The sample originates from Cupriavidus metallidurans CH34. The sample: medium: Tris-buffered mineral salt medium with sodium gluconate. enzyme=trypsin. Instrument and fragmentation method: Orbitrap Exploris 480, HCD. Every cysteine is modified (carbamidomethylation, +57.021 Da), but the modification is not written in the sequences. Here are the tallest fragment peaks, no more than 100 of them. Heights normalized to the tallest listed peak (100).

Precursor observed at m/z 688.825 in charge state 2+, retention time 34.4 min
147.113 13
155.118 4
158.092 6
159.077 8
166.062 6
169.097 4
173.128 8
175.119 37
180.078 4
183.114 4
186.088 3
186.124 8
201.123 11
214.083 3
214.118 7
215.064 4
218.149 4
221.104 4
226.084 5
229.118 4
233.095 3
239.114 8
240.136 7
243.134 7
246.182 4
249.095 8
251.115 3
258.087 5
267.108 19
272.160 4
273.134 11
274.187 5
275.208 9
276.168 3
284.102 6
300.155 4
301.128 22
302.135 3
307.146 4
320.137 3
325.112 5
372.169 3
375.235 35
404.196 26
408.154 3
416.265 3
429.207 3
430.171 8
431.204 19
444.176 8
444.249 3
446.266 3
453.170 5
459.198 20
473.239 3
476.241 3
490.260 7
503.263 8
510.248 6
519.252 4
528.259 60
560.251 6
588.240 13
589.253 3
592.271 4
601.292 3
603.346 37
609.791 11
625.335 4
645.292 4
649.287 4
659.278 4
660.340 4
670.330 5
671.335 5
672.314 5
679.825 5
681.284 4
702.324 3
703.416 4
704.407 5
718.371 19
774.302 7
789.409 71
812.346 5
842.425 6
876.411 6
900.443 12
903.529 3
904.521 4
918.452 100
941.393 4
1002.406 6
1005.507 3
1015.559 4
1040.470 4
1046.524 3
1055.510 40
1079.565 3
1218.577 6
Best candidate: SAYHEADLDTVR
ID confidence: confident
Modified residues: none; Share of listed intensity explained: 66%; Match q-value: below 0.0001; Protein match: DUF1857 family protein (Rmet_1392, Q1LNK1); Species: Cupriavidus metallidurans; Precursor neutral mass: 1375.635 Da; Order not fixed by the main ion series: S1-A2
Marked peaks:
175.119  y1 +R
274.187  y2 +V
375.235  y3 +T
490.260  y4 +D
603.346  y5 +L
718.371  y6 +D
789.409  y7 +A
918.452  y8 +E
1055.510  y9 +H
528.259  y9 2+
1218.577  y10 +Y
609.791  y10 2+
159.077  b2 +SA
459.198  b4 +YH
588.240  b5 +E
659.278  b6 +A
774.302  b7 +D
158.092  y1-NH3
473.239  y4-NH3
900.443  y8-H2O
519.252  y9-H2O 2+
431.204  a4
679.825  prec-H2O 2+
173.128  TV-CO internal
183.114  TV-H2O internal
201.123  TV internal
229.118  DL internal
239.114  HE-CO internal
267.108  HE internal
273.134  YH-CO internal
300.155  ADL internal
301.128  YH internal
372.169  AYH internal
430.171  YHE internal
453.170  HEAD internal